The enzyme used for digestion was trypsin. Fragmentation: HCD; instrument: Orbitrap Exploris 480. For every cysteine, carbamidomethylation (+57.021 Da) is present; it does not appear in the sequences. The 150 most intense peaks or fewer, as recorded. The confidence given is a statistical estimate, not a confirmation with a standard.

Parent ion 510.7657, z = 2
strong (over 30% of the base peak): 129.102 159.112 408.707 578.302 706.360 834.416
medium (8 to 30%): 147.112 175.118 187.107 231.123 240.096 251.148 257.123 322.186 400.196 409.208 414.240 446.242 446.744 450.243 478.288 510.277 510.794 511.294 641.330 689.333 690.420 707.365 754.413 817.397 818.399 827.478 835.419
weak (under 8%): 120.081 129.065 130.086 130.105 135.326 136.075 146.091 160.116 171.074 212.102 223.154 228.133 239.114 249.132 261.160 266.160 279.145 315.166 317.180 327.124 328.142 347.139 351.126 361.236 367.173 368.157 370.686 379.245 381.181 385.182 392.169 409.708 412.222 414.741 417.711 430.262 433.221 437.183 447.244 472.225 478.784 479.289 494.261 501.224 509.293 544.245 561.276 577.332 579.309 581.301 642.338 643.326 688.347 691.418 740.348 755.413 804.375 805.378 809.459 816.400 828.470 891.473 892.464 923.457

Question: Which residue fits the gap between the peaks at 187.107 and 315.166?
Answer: Difference 128.059, in line with glutamine (Q) (residue mass 128.059).

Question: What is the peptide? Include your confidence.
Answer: SVQQQQFR - near certain, 99%

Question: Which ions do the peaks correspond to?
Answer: 120.081 imm. F, 159.112 a2+, 160.116 a2+ 13C, 175.118 y1+, 187.107 b2+, 228.133 int. VQ, 257.123 int. QQ, 315.166 b3+, 322.186 y2+, 385.182 int. QQQ, 417.711 y6++, 433.221 y3-NH3+, 450.243 y3+, 561.276 y4-NH3+, 578.302 y4+, 579.309 y4+ 13C, 689.333 y5-NH3+, 706.360 y5+, 707.365 y5+ 13C, 817.397 y6-NH3+, 818.399 y6-NH3+ 13C, 834.416 y6+, 835.419 y6+ 13C

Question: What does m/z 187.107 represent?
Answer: m/z 187.107 represents b2+, namely the first 2 residues (SV), charge 1+.

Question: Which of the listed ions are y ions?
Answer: y1, y2, y3, y4, y5 and y6.